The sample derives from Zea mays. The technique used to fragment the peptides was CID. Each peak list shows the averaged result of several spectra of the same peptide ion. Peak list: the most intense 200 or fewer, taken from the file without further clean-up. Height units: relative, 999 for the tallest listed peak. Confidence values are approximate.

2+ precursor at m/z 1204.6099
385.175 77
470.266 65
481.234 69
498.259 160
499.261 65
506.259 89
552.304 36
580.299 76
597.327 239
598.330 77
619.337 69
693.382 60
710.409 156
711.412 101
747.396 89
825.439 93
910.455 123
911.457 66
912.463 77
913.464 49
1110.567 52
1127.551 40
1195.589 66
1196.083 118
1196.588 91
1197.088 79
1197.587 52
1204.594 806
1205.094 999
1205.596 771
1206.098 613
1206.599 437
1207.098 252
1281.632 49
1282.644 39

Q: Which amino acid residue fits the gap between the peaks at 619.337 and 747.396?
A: Between the peaks lies a gap of 128.059, matching glutamine (Q), for which the residue mass is 128.059.

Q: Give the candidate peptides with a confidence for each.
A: AGANAIVIDSSQGNSIYQLDMIK, probability 99%

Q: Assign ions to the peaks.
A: 385.175 [b5+] | 470.266 [a6+] | 481.234 [b6-NH3+] | 498.259 [b6+] | 499.261 [b6+ 13C] | 506.259 [y4+] | 580.299 [b7-NH3+] | 597.327 [b7+] | 598.330 [b7+ 13C] | 619.337 [y5+] | 693.382 [b8-NH3+] | 710.409 [b8+] | 711.412 [b8+ 13C] | 747.396 [y6+] | 825.439 [b9+] | 910.455 [y7+] | 911.457 [y7+ 13C] | 912.463 [b10+] | 913.464 [b10+ 13C] | 1110.567 [y9+] | 1127.551 [b12+] | 1195.589 [precursor-H2O++] | 1196.083 [precursor-NH3++] | 1196.588 [precursor-NH3++ 13C] | 1197.088 [precursor-NH3++ 13C2] | 1197.587 [precursor-NH3++ 13C3] | 1204.594 [precursor++] | 1205.094 [precursor++ 13C] | 1205.596 [precursor++ 13C2] | 1206.098 [precursor++ 13C3] | 1281.632 [y11+] | 1282.644 [y11+ 13C]

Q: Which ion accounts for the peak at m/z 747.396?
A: mz=747.396; ion=y6+; description=the last 6 residues (QLDMIK), charge 1+